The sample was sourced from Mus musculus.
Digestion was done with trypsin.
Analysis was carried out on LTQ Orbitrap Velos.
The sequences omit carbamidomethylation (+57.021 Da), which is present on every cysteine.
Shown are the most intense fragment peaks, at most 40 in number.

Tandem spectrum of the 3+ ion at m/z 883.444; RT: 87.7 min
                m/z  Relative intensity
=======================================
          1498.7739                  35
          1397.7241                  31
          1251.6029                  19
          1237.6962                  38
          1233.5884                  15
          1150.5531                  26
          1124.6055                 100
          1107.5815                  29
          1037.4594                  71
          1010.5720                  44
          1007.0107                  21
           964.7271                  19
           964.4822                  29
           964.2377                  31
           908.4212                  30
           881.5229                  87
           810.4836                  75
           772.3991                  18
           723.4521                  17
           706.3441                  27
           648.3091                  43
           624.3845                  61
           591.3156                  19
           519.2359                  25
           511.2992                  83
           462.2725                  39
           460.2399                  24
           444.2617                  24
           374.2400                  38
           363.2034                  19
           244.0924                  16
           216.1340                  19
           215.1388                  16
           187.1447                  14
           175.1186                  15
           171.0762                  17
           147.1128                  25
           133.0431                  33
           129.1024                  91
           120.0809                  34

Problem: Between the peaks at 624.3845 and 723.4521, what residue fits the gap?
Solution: The distance between the peaks is 99.0676, which fits the residue mass of valine (V), 99.0684.

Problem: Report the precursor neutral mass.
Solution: Subtract 1.00728 from the m/z and multiply the result by 3: 2647.310 Da.

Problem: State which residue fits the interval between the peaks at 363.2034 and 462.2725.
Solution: A residue mass of 99.0684, that of valine (V), matches the observed gap of 99.0691.

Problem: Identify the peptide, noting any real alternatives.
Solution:
- FSKVEDMAELTCLNEASVLHNLK - 0.99

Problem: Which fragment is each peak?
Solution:
y10 1124.61
y1-H2O 129.10
y8 881.52
y4 511.30
y7 810.48
b9 1037.46
y5 624.38
y9 1010.57
b4 462.27
y3 374.24
y11 1237.70
y13 1498.77
imm F 120.08
imm C(cam) 133.04
y12 1397.72
b8 908.42
y10-NH3 1107.58
b6 706.34
b10 1150.55
y1 147.11
b9 2+ 519.24
b4-H2O 444.26
internal SK 216.13
b5 591.32
b3 363.20
b11 1251.60
y6 723.45
internal NE 244.09
internal LT 215.14
b11-H2O 1233.59
internal LT-CO 187.14

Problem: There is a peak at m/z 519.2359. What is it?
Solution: The peak at m/z 519.2359 comes from b9 2+, that is, the first 9 residues (FSKVEDMAE), charge 2+.

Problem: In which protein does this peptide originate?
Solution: Myosin-10 (Myh10, Q61879), residues 84 to 106 (other genes whose proteins hold it: 1).

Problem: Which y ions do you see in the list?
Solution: y1, y3, y4, y5, y6, y7, y8, y9, y10, y11, y12 and y13.

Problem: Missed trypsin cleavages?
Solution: Uncut after K3; total 1.